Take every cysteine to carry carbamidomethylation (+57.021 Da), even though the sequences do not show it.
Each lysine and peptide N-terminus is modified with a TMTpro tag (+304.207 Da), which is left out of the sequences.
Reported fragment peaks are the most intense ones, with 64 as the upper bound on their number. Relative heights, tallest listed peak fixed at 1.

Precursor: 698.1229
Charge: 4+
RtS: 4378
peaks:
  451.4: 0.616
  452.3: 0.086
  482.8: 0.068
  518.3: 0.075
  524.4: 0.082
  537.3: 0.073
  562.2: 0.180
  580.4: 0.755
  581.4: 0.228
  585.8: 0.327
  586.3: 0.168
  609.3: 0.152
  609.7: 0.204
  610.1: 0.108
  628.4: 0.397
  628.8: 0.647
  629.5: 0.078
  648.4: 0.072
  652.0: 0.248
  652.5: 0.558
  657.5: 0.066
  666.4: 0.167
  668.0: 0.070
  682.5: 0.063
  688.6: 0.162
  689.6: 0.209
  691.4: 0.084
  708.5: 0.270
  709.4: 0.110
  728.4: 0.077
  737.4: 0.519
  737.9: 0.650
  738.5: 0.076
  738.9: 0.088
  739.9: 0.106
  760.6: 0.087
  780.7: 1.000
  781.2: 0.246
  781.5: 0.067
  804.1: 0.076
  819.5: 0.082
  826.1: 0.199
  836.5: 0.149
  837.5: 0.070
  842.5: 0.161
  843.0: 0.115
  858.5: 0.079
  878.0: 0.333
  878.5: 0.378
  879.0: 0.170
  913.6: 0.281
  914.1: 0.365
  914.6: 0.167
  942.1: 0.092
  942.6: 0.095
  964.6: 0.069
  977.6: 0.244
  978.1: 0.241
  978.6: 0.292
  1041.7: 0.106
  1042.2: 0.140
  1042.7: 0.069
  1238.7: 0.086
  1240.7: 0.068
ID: VAGDHVDLTTCPLAAGAQQEK 0.99
Mods: only the fixed ones | Calculated monoisotopic mass: 2788.4675 Da | Mass error: -1.8 ppm | Backbone bonds with an ion: 10 of 20 | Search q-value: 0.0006 | Precursor neutral mass: 2788.462 Da | Order not shown by the fragments: V1-T10, P12-L13
Fragment assignments: 451.4 (y1) | 580.4 (y2) | 708.5 (y3) | 836.5 (y4) | 964.6 (y6) | 482.8 (y6^2) | 518.3 (y7^2) | 657.5 (b10^2) | 737.4 (b11^2) | 842.5 (b13^2) | 878.0 (b14^2) | 913.6 (b15^2) | 942.1 (b16^2) | 977.6 (b17^2) | 1041.7 (b18^2) | 691.4 (y3-NH3) | 819.5 (y4-NH3) | 648.4 (b10-H2O^2) | 728.4 (b11-H2O^2) | 452.3 (y1+i) | 581.4 (y2+i) | 709.4 (y3+i) | 837.5 (y4+i)

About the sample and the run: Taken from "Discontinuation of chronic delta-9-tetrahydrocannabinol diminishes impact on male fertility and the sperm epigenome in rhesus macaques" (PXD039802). The sample is from Macaca mulatta. Experimental condition: run type: fraction series; material: seminal fluid; mixed conditions: pre-THC, moderate THC, heavy THC and post-discontinuation samples plus pooled reference. Proteins were subjected to digestion with trypsin. The peptides were measured on Orbitrap Fusion. Fragment masses are of low resolution, good to about 0.5 m/z.